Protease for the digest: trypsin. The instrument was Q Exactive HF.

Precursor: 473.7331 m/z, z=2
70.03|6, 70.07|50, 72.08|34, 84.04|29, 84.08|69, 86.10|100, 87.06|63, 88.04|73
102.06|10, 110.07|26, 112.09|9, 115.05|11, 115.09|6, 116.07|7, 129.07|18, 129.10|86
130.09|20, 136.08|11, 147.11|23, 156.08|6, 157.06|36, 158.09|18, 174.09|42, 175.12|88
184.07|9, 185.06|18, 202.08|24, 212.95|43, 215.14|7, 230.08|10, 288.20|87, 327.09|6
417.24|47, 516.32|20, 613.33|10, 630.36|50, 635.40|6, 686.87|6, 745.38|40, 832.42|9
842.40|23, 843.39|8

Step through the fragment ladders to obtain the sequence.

From precursor m/z 473.7331 and charge 2+, the neutral mass comes to 945.452 Da.

y fragments, read from the C-terminus, starting with one water and one proton (19.018):
y1 175.12: +156.10 = R
y2 288.20: +113.08 = L/I
y3 417.24: +129.04 = E
y4 516.32: +99.08 = V
y5 630.36: +114.04 = N
y6 745.38: +115.02 = D
y7 832.42: +87.04 = S
MH+ minus the last y ion: 114.04 = N

Spectrum assigned to NSDNVEIR (calc. 945.452 Da). Caveat: nothing in these steps tells L from I.

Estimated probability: 99%
Peak identities: V immonium (72.08); E-H2O immonium (84.04); L/I immonium (86.10); a1 (87.06); D immonium (88.04); E immonium (102.06); R-NH3 immonium (112.09); y1-NH3 (158.09); a2 (174.09); y1 (175.12); b2-H2O (184.07); b2-NH3 (185.06); b2 (202.08); int DN (230.08); y2 (288.20); y3 (417.24); y4 (516.32); y5-NH3 (613.33); y5 (630.36); y6 (745.38); y7 (832.42)